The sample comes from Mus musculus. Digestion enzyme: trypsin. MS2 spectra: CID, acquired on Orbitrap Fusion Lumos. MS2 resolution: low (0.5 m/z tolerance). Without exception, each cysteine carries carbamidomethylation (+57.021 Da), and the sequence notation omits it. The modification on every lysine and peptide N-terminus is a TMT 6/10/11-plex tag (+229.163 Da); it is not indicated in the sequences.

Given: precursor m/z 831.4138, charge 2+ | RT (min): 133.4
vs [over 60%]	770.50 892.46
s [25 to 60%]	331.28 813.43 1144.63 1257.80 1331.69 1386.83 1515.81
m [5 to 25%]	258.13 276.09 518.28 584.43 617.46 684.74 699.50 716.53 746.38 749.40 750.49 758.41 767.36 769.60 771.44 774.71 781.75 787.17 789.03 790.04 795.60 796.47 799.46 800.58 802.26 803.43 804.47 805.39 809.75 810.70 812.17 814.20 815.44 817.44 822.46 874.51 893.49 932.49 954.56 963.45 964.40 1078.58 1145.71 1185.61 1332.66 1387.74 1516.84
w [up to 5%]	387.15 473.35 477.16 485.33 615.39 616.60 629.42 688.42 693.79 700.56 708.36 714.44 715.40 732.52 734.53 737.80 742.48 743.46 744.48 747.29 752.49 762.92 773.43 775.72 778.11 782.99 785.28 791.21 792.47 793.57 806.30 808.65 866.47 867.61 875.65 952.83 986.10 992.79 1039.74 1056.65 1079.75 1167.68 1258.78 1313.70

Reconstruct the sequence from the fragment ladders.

Precursor (2+) at m/z 831.4138: neutral mass 1660.813 Da.

Series: y; read from: C-terminus; start: water plus a proton (19.018):
y ion 518.28: +499.26 = a gap (residues unknown)
y ion 708.36: +190.08 = a gap (residues unknown)
y ion 795.60: +87.24 = S
y ion 892.46: +96.86 = P
y ion 963.45: +70.99 = A
y ion 1078.58: +115.13 = D
y ion 1331.69: +253.11 = a gap consistent with P + R
Mass difference, last y ion to MH+: 330.13 = T with the terminal +229.16

b ions: N-terminus first, starting mass one proton (1.007):
b1 331.28: +330.27 = T with the terminal +229.16
b3 485.33: +154.05 = a gap consistent with G + P
b4 584.43: +99.10 = V
b5 699.50: +115.07 = D
b6 770.50: +71.00 = A
b7 867.61: +97.11 = P
b8 954.56: +86.95 = S
b ion 1144.63: +190.07 = a gap (residues unknown)
b ion 1257.80: +113.17 = L/I
b ion 1386.83: +129.03 = E
b ion 1515.81: +128.98 = E
The last b ion falls 128.00 short of MH+ minus water, which corresponds to Q

Sequence with mass gaps: T[gap 154.05]VDAPS[gap 190.07]LEEQ. Mass does not tell L from I, so L stands for either.

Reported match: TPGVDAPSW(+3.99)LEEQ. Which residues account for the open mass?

Gap 154.05 -> PG (154.074)
Gap 190.07 -> W(+3.99) (190.074)
Total: 1660.815 Da calculated, 1660.813 Da from the precursor.

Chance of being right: 90%
Annotated peaks: 258.13 y2-H2O, 331.28 b1, 485.33 b3, 518.28 y4, 584.43 b4, 699.50 b5, 700.56 b5 13C, 708.36 y5, 742.48 a6, 752.49 b6-H2O, 770.50 b6, 771.44 b6 13C, 795.60 y6, 796.47 y6 13C, 867.61 b7, 874.51 y7-H2O, 892.46 y7, 893.49 y7 13C, 954.56 b8, 963.45 y8, 964.40 y8 13C, 1078.58 y9, 1079.75 y9 13C, 1144.63 b9, 1145.71 b9 13C, 1257.80 b10, 1258.78 b10 13C, 1313.70 y12-H2O, 1331.69 y12, 1332.66 y12 13C, 1386.83 b11, 1387.74 b11 13C, 1515.81 b12, 1516.84 b12 13C